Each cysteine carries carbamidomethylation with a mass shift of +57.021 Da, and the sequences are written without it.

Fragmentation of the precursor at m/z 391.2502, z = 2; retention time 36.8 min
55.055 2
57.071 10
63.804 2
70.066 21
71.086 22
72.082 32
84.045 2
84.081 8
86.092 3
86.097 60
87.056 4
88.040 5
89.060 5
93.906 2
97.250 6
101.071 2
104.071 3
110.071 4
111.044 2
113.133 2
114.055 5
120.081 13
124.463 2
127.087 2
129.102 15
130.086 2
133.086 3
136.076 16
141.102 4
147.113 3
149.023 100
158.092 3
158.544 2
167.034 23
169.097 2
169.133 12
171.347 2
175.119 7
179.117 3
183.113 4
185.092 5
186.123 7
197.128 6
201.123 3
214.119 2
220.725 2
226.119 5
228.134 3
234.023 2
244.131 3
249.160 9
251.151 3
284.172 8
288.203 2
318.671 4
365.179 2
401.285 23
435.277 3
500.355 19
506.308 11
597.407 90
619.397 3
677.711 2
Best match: [Acetyl]-AAPVLLR [50%]; alternatively [Acetyl]-AAPVIIR [50%]
These differ only by I and L, which have the same mass.
Peak labels for the leading candidate: {"imm P": 70.066, "imm V": 72.082, "imm L/I": 86.097, "b1": 114.055, "internal-AP-CO": 141.102, "y1-NH3": 158.092, "internal-AP": 169.097, "internal-PV-CO": 169.133, "y1": 175.119, "b2": 185.092, "internal-PV": 197.128, "y2": 288.203, "y3": 401.285, "y4": 500.355, "y5": 597.407}

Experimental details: The peptides come from proteins digested with trypsin. The mass spectrometer was Q Exactive Plus.